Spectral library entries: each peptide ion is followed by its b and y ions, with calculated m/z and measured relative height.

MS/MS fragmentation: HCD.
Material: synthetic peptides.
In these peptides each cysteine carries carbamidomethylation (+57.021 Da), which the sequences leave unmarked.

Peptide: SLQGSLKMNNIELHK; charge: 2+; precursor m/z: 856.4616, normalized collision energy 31
147.113	24	y1
201.123	19	b2
284.172	100	y2
329.182	16	b3
397.256	44	y3
473.235	20	b5
526.298	28	y4
537.274	18	b10(2+)
658.337	12	b12(2+)
692.374	18	y12(2+)
756.404	41	y13(2+)
783.409	46	b14(2+)
812.946	15	y14(2+)
845.455	22	b8
867.468	27	y7
959.498	13	b9
998.509	64	y8
1126.604	57	y9
1186.625	12	b11
1239.688	37	y10
1315.667	27	b12
1383.741	51	y12
1428.752	45	b13

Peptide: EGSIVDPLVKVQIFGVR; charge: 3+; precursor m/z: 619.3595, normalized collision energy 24
175.119	1	y1
187.071	4	b2
274.103	5	b3
296.184	1	y5(2+)
331.209	1	y3
387.187	4	b4
473.795	7	y8(2+)
478.277	6	y4
486.256	4	b5
523.329	3	y9(2+)
579.872	3	y10(2+)
591.361	6	y5
628.398	89	y11(2+)
685.911	100	y12(2+)
719.420	5	y6
735.446	70	y13(2+)
791.988	10	y14(2+)
818.488	4	y7
864.014	4	y16(2+)
946.583	3	y8

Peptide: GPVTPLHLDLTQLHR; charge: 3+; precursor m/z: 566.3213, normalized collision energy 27
155.081	37	b2
175.119	5	y1
254.150	15	b3
312.178	4	y2
327.688	2	y5(2+)
351.700	1	b7(2+)
355.198	13	b4
384.230	3	y6(2+)
425.262	5	y3
465.756	1	b9(2+)
498.285	3	y8(2+)
522.298	1	b10(2+)
553.320	6	y4
565.334	1	b6
566.815	40	y9(2+)
623.357	7	y10(2+)
654.368	7	y5
671.883	99	y11(2+)
693.393	1	b13(2+)
702.393	2	b7
722.407	100	y12(2+)
767.452	6	y6
771.941	52	y13(2+)
820.468	1	y14(2+)
882.479	11	y7
930.504	2	b9
995.563	9	y8
1043.588	2	b10
1132.622	4	y9

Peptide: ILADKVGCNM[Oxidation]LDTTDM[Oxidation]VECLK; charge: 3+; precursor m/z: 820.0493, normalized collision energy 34
147.113	52	y1
227.175	100	b2
260.197	31	y2
298.213	10	b3
413.239	10	b4
420.228	86	y3
549.270	59	y4
640.403	21	b6
648.339	34	y5
795.374	37	y6
910.401	27	y7
971.498	20	b9
1011.449	27	y8
1112.496	25	y9
1227.523	35	y10
1340.607	13	y11

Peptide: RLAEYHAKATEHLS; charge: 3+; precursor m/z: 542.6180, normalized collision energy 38
106.050	3	y1
110.071	100	immonium H
219.134	10	y2
341.230	4	b3
356.193	8	y3
385.701	39	b6(2+)
421.219	10	b7(2+)
470.272	47	b4
485.267	8	b8(2+)
497.259	2	y9(2+)
520.785	5	b9(2+)
571.309	7	b10(2+)
633.336	63	b5
635.831	14	b11(2+)
657.320	5	y6
704.360	30	b12(2+)
770.394	14	b6
785.415	5	y7
841.432	9	b7
856.452	4	y8
1270.654	3	b11